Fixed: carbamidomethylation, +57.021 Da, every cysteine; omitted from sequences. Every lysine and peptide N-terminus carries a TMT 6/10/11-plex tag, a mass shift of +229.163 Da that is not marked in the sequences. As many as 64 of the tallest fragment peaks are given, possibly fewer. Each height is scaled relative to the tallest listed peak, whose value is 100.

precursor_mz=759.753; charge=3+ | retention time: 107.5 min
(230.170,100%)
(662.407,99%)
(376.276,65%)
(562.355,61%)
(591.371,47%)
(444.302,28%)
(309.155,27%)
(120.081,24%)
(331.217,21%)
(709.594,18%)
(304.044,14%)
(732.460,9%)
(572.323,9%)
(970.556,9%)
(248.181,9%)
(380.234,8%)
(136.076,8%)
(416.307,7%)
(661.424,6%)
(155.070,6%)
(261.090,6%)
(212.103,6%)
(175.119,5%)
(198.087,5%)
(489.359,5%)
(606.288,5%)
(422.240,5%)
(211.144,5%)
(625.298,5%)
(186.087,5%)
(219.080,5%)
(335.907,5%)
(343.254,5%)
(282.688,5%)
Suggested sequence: TIFAPPNISDMEAVWK
Est. probability: 0.99
PTMs: only the fixed ones
Elemental formula: C100[13C]8H167N21[15N]2O28S
Calculated monoisotopic mass: 2276.2281 Da
Matched intensity: 80%
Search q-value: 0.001
Precursor neutral mass: 2276.237 Da
Fragment matches: {"y1": 376.276, "y2": 562.355, "y3": 661.424, "y4": 732.460, "b1": 331.217, "b2": 444.302, "b3": 591.371, "b4": 662.407, "b7": 970.556, "a2": 416.307, "PN internal": 212.103, "ME internal": 261.090, "PPN internal": 309.155, "PPNI internal": 422.240, "imm. F": 120.081, "cleaved tag": 230.170}

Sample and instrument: Organism(s): Mus musculus. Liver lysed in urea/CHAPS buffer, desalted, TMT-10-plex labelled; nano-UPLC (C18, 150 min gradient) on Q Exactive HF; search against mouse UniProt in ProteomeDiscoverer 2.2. Digestion enzyme: trypsin. Mass spectrometer: Q Exactive HF.